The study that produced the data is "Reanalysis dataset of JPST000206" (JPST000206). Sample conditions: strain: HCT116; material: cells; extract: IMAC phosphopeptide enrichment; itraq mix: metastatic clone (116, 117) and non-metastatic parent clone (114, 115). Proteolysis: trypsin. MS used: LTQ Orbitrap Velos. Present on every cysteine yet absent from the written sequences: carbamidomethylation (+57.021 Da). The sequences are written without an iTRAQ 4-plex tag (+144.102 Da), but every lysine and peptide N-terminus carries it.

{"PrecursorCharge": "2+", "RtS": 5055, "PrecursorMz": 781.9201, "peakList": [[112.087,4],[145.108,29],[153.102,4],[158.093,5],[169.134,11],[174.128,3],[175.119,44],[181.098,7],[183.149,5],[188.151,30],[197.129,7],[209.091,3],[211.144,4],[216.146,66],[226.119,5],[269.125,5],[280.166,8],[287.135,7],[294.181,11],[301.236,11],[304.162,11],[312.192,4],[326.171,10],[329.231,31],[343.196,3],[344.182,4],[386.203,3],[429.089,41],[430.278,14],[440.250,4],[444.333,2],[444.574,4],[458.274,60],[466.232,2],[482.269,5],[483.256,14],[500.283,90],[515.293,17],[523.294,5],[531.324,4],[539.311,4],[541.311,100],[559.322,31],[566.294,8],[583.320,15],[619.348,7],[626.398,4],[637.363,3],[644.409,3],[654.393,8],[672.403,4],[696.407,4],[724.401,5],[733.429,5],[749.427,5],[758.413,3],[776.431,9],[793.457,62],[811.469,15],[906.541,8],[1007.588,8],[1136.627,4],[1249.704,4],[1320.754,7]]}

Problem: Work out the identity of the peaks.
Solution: 175.119 [y1], 304.162 [y2], 500.283 [y4], 216.146 [b1], 329.231 [b2], 458.274 [b3], 559.322 [b4], 672.403 [b5], 158.093 [y1-17], 287.135 [y2-17], 386.203 [y3-17], 482.269 [y4-18], 483.256 [y4-17], 583.320 [y5-98], 696.407 [y6-98], 793.457 [y7-98], 906.541 [y8-98], 1007.588 [y9-98], 1136.627 [y10-98], 541.311 [b4-18], 654.393 [b5-18], 188.151 [a1], 301.236 [a2], 430.278 [a3], 531.324 [a4], 644.409 [a5], 169.134 [PV-28 internal], 183.149 [IP-28 internal], 197.129 [PV internal], 211.144 [IP internal], 294.181 [TIP-18 internal], 312.192 [TIP internal], 326.171 [PVE internal], 344.182 [LET internal], 112.087 [imm(R-17)], 145.108 [cleaved tag]

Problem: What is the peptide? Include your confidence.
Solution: ALETIPIT(+79.97)PVER
Posterior probability: 0.99
Next best: nothing close

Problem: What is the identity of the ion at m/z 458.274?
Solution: What appears at m/z 458.274 is b3, namely the first 3 residues (ALE), charge 1+.

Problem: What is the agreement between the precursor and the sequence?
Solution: The expected m/z is 781.9192, making the error +1.1 ppm.

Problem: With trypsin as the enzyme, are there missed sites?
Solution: No site was missed.